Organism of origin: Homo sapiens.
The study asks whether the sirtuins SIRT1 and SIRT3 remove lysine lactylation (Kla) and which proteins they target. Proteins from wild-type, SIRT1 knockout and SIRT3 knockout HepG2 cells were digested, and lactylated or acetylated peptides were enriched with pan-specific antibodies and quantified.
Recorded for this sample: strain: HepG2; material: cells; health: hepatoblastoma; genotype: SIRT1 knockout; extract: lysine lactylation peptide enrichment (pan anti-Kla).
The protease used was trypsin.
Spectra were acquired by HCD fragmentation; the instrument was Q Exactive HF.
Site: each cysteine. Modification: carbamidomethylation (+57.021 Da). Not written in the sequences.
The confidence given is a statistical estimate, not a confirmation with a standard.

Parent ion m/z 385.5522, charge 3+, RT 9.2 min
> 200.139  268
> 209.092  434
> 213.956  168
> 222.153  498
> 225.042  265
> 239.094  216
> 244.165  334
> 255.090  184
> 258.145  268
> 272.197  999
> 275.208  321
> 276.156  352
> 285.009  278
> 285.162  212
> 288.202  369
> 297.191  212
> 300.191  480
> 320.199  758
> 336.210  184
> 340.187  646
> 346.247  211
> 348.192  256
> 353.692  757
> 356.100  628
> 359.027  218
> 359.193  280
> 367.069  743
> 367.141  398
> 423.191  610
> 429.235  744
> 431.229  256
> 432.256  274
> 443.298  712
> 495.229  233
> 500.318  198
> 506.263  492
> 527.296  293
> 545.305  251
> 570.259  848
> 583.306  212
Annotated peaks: 275.208 (y2+) | 346.247 (y3+) | 443.298 (y4+) | 222.153 (y4++) | 300.191 (b2+) | 429.235 (b3+) | 583.306 (b5+) | 272.197 (a2+) | 297.191 (int PAK)
Best match: K(+72.02)VEPGEPAKK - 0.90
Modifications: lactylation on K1; Formula: C51H87N13O17; Precursor mass error: +0.4 ppm; Bond coverage: 6 of 9; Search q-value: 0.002; Protein match: UPF0690 protein C1orf52 (C1orf52, Q8N6N3); Protein positions: 171-180; Organism: Homo sapiens